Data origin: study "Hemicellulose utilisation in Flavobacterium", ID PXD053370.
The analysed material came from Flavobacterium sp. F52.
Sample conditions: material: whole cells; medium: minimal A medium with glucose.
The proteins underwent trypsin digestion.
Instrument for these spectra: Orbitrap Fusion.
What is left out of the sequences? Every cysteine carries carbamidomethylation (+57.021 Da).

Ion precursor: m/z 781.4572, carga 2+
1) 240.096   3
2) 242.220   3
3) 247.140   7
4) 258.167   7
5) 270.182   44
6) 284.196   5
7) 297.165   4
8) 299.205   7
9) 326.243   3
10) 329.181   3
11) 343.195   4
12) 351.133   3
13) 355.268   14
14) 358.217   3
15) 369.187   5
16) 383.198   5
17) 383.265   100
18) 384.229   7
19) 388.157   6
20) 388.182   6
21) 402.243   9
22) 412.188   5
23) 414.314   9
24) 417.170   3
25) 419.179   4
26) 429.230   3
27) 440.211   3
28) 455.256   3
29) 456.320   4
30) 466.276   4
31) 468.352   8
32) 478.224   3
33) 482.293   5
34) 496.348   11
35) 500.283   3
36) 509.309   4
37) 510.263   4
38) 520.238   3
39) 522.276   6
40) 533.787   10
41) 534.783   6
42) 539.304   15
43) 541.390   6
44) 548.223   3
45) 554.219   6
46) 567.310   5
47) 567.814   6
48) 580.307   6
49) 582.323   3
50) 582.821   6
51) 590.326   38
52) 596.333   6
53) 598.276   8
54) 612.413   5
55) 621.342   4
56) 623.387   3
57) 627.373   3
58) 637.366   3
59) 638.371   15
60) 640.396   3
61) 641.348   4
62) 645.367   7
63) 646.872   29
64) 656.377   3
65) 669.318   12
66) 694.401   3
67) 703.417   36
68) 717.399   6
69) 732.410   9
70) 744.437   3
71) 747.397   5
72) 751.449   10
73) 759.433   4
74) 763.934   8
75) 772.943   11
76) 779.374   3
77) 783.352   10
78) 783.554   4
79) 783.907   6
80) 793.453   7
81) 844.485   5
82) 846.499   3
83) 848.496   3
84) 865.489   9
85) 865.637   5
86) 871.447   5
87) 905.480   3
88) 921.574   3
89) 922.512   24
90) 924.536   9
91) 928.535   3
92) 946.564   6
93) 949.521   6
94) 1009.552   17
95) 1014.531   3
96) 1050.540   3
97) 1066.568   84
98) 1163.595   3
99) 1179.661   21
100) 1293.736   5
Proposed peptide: GVLIIGSGNIVHNLR
Match confidence: near certain
Formula: C69H120N22O19 | Precursor mass error: -6.5 ppm | Matched intensity: 62% | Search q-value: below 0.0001 | Neutral mass: 1560.900 Da
Marked peaks:
mz,ion
402.243,y3
539.304,y4
638.371,y5
751.449,y6
865.489,y7
922.512,y8
1009.552,y9
1066.568,y10
533.787,y10++
1179.661,y11
590.326,y11++
646.872,y12++
703.417,y13++
270.182,b3
383.265,b4
496.348,b5
640.396,b7
924.536,b10
694.401,b14++
522.276,y4-NH3
621.342,y5-NH3
905.480,y8-NH3
744.437,y14-NH3++
793.453,b9-H2O
355.268,a4
468.352,a5
772.943,prec-NH3++
284.196,IIG internal
326.243,VLI internal